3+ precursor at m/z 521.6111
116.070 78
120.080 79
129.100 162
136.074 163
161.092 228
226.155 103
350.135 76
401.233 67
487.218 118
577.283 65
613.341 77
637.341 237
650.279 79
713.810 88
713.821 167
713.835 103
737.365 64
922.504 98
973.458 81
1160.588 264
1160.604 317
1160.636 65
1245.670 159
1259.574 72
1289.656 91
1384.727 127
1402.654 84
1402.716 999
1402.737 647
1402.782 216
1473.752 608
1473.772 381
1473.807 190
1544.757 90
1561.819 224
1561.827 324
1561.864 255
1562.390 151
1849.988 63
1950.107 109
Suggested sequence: KPTEKNLYADIEAA
Confidence: probable
Other contenders: none found
PTMs: none
Molecular formula: C69H111N17O24
Theoretical neutral mass: 1561.7988 Da
Precursor error: +8.1 ppm
Matched intensity: 35%
Bonds covered: 5 of 13
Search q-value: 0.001
Protein match: Alpha/beta hydrolase domain-containing protein 17B (ABHD17B, Q5VST6)
Residues: 136-149
Species: Homo sapiens
Observed mass: 1561.811 Da
Marked peaks: {"136.074": "imm Y", "161.092": "y2", "226.155": "b2", "350.135": "internal-YAD", "637.341": "b11²⁺", "1160.588": "b10", "1402.716": "b12", "1473.752": "b13"}

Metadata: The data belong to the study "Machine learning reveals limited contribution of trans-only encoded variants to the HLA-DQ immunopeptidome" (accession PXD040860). The sample was prepared from Homo sapiens. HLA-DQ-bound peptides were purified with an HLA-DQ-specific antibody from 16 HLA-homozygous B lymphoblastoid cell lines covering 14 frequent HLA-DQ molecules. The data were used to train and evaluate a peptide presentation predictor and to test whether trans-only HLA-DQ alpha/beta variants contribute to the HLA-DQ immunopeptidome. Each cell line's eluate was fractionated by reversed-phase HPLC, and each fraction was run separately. Experimental condition: run type: fraction series; strain: IHW09061; material: HLA-homozygous B lymphoblastoid cells; medium: RPMI with 15% fetal bovine serum and sodium pyruvate; extract: HLA-DQ-bound peptides (SPVL3 antibody affinity eluate); fraction: RP-HPLC fraction 20. Proteolytic digestion was not part of the sample preparation. Acquisition was done on TripleTOF 5600.